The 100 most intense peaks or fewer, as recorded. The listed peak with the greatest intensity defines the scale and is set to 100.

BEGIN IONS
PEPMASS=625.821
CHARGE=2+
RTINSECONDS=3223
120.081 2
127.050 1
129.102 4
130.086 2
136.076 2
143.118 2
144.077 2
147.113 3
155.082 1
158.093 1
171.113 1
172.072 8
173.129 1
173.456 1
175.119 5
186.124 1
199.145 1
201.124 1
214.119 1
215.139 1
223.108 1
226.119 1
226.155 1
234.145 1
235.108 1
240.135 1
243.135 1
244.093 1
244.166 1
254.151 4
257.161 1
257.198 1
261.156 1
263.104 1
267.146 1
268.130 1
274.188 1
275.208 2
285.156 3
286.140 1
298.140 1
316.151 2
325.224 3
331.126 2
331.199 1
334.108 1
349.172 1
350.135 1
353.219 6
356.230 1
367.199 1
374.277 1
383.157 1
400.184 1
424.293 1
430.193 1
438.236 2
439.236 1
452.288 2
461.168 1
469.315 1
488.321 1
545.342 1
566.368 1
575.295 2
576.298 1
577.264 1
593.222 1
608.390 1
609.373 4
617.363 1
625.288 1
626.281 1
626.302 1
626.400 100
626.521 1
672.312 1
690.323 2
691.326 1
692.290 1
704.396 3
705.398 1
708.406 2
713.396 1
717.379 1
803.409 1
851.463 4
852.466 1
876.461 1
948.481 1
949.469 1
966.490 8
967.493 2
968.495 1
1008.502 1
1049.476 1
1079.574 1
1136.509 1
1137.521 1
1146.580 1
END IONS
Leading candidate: NGIDFSENVKK (99%)
Modified residues: none
Formula: C54H87N15O19
Explained intensity: 25%
Protein: Glycine--tRNA ligase beta subunit (glyS, Q8RH44)
Location: 299-309
Organism: Fusobacterium nucleatum
Stretches of unproven order: N1-G2
Ion assignments:
- b2, 172.072
- y8, 966.490
- y1-H2O, 129.102
- y7, 851.463
- y6, 704.396
- b3, 285.156
- y1, 147.113
- y2, 275.208
- y8 iso1, 967.493
- a2, 144.077
- y1-NH3, 130.086
- internal-SEN, 331.126
- imm(F), 120.081
- b3-NH3, 268.130
- y4, 488.321
- a3, 257.161
- y7 iso1, 852.466
- y5, 617.363
- y3, 374.277
- y8-H2O, 948.481
- y8 iso2, 968.495
- internal-GID, 286.140
- internal-SENV, 430.193
- y8-NH3, 949.469
- b4, 400.184
- y6 iso1, 705.398
- internal-DFS, 350.135
- y9, 1079.574
- y2-H2O, 257.198
- b4-NH3, 383.157
- b3-H2O, 267.146
Another precursor seems to contribute: ISDMLNHAGYK (2+, m/z 624.81): b2 201.124, b3 316.151, y3 367.199, y4 438.236, y5 575.295

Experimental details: Origin (species): Fusobacterium nucleatum subsp. nucleatum ATCC 23726. Experimental condition: strain: ATCC 23726; material: cells; genome: NZ_CP028109.1. Enzyme used for proteolysis: trypsin. Instrument: Orbitrap Fusion (fragmentation by HCD).